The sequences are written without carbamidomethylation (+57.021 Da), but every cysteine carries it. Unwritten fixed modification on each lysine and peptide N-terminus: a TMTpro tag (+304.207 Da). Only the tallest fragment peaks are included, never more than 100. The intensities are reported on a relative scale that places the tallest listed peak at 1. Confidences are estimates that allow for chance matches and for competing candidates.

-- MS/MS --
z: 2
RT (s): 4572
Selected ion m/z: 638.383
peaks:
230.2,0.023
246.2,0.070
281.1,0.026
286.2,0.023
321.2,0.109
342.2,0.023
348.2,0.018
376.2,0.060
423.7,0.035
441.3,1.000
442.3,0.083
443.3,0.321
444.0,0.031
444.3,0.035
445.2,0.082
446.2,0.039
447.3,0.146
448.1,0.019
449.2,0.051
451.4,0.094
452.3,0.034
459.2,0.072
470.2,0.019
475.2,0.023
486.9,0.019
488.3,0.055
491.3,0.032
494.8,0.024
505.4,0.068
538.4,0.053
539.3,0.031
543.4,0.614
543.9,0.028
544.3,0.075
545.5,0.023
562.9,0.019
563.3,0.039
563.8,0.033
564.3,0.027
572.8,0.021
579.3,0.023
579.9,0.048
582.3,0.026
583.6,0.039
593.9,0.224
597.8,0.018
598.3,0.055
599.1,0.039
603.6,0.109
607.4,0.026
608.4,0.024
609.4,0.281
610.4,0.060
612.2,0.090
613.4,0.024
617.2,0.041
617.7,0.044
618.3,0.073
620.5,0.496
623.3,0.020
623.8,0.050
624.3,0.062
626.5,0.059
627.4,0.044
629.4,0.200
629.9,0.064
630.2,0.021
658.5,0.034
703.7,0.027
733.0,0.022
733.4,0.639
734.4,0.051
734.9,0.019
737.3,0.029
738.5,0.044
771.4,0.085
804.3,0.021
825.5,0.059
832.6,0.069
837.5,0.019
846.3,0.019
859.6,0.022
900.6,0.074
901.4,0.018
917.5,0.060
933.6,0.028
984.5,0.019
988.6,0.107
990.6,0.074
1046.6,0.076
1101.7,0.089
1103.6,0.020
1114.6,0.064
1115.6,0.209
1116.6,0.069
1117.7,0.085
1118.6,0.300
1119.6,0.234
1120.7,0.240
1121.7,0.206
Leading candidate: AEIDLAALR
Reliability: confident, 99%
Also possible: none found
Modifications: only the fixed ones | Chemical formula: C50[13C]7H99N13[15N]2O17 | Theoretical neutral mass: 1274.7519 Da | Matched intensity: 23% | Bonds covered: 7 of 8 | Residues whose order the peaks leave open: L5-A6
Peaks accounted for:
y(3)-NH3	342.2
b(1)	376.2
b(2)	505.4
y(5)	543.4
p-H2O++	629.4
y(6)	658.5
b(4)	733.4
b(4) isotope	734.4
y(7)	771.4
b(6)	917.5
b(7)	988.6
b(8)	1101.7

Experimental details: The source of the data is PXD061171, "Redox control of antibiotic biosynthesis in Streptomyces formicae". Sample source (organism): Streptomyces formicae. Sample details: material: whole-cell biomass; medium: SFM agar; time: 5 days growth. The protease used was trypsin. Mass spectrometer: Orbitrap Eclipse. Fragmentation method: CID. Fragment masses are of low resolution, good to about 0.5 m/z.